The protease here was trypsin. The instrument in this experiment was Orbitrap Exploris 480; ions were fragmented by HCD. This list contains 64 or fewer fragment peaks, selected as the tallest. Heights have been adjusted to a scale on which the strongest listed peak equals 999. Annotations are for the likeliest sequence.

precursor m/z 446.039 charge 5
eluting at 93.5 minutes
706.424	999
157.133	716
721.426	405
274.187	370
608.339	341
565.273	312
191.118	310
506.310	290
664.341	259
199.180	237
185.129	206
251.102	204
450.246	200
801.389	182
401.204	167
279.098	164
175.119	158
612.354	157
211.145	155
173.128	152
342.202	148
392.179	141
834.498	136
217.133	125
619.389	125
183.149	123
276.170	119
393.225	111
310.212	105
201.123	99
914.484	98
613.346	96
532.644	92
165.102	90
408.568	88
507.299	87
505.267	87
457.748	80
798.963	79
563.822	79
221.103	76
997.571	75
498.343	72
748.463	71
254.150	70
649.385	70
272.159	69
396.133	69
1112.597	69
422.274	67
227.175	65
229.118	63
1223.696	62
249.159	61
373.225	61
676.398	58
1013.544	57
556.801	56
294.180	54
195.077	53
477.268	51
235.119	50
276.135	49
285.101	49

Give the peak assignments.
mz,ion
565.273,y4
191.118,a2
664.341,y5
450.246,y3
401.204,y6^2
175.119,y1
612.354,y10^2
310.212,internal PLV
914.484,y7
532.644,y13^3
408.568,y10^3
457.748,y7^2
563.822,y9^2
1223.696,y10
373.225,internal PFK
676.398,y11^2
1013.544,y8

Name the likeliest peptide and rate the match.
{"AFQM(ox)HPFKPLVLHVDFQR": 0.99}
Looks chimeric with: AISLLFAR, charge 2, m/z 445.78; its peaks: b2 185.129, b3 272.159, y3 393.225, y4 506.310, y5 619.389, y6 706.424